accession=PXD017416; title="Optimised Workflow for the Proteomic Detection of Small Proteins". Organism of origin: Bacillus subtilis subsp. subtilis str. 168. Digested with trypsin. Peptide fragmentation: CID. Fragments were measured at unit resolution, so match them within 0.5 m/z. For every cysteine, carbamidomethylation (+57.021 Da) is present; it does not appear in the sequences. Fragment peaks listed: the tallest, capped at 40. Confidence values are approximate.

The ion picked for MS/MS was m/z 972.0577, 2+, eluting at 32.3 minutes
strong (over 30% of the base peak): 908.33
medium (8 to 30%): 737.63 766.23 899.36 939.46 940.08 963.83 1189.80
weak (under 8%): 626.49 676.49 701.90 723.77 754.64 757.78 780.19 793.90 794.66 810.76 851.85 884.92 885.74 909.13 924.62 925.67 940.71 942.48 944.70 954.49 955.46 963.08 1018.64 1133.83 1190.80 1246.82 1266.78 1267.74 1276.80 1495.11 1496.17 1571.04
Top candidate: LAVEAGRLSYEAGRIPLK, 99%
Modified residues: none | Elemental formula: C87H147N25O25 | Bonds covered: 6 of 17 | From protein: Thiazole synthase (thiG, O31618) | Precursor neutral mass: 1942.101 Da
Fragment ions:
626.49,y_5
737.63,y_7-NH3 or b_14²⁺
754.64,y_7
766.23,y_14²⁺
899.36,b_17²⁺
1133.83,y_10
1189.80,b_11
1190.80,b_11 13C
1246.82,y_11